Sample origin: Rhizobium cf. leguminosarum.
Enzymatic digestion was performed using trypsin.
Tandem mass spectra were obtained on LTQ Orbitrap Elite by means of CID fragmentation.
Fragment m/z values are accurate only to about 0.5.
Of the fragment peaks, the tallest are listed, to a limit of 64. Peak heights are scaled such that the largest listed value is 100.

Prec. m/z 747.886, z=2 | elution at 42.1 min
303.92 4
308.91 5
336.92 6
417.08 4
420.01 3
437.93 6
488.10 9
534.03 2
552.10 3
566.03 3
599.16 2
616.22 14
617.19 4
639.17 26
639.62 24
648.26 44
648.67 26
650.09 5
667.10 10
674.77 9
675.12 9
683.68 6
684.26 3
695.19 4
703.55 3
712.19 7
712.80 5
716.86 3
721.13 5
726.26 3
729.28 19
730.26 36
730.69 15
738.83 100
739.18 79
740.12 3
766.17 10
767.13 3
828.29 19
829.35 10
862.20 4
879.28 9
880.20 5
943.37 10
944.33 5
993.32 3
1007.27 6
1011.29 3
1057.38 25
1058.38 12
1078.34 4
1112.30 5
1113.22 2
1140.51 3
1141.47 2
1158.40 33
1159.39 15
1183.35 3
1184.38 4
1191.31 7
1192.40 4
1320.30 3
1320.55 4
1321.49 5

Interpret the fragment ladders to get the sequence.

For precursor m/z 747.886 and charge 2+: neutral mass 1493.757 Da.

y ladder, read from the C-terminal end, beginning with water plus a proton (19.018):
y2 303.92: +284.90 = a mass that would fit E + R, or V + W
y3 417.08: +113.16 = L/I
y4 488.10: +71.02 = A
y5 616.22: +128.12 = K/Q
y6 729.28: +113.06 = L/I
y7 828.29: +99.01 = V
y8 943.37: +115.08 = D
y9 1057.38: +114.01 = N
y10 1158.40: +101.02 = T
From the last y ion up to MH+: 336.36 = a gap (residues unknown)

b fragments, read from the N-terminus, starting with one proton (1.007):
b ion 336.92: +335.91 = a gap (residues unknown)
b ion 437.93: +101.01 = T
b ion 552.10: +114.17 = N
b ion 667.10: +115.00 = D
b ion 766.17: +99.07 = V
b ion 879.28: +113.11 = L/I
b ion 1007.27: +127.99 = K/Q
b ion 1078.34: +71.07 = A
b ion 1191.31: +112.97 = L/I
b ion 1320.55: +129.24 = E
The last b ion falls 156.20 short of MH+ minus water, which corresponds to R

These steps get as far as (335.91 Da)TNDVL(K/Q)ALER, leaving the gaps open. Any L could be I.

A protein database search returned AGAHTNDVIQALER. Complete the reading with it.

- AGAH: calculated 336.155, observed 335.91
Total: 1493.759 Da calculated, 1493.757 Da from the precursor.

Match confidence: very strong, 99%
Interpreted peaks: y(2) = 303.92 | y(3) = 417.08 | y(4) = 488.10 | y(5) = 616.22 | y(6) = 729.28 | y(7) = 828.29 | y(8) = 943.37 | y(9) = 1057.38 | y(10) = 1158.40 | y(11)++ = 648.26 | y(12)++ = 683.68 | b(4) = 336.92 | b(5) = 437.93 | b(6) = 552.10 | b(7) = 667.10 | b(8) = 766.17 | b(9) = 879.28 | b(10) = 1007.27 | b(11) = 1078.34 | b(12) = 1191.31 | b(13) = 1320.55 | y(5)-NH3 = 599.16 | y(10)-H2O = 1140.51 | y(12)-H2O++ = 674.77 | b(5)-H2O = 420.01 | b(6)-H2O = 534.03 | b(7)-NH3 = 650.09 | b(9)-NH3 = 862.20 | a(4) = 308.91 | y(11)-H2O++ or a(7) = 639.17 | precursor-H2O++ = 738.83 | y(5) isotope = 617.19 | b(8) isotope = 767.13 | y(7) isotope = 829.35 | b(9) isotope = 880.20 | y(8) isotope = 944.33 | y(9) isotope = 1058.38 | y(10) isotope = 1159.39 | b(12) isotope = 1192.40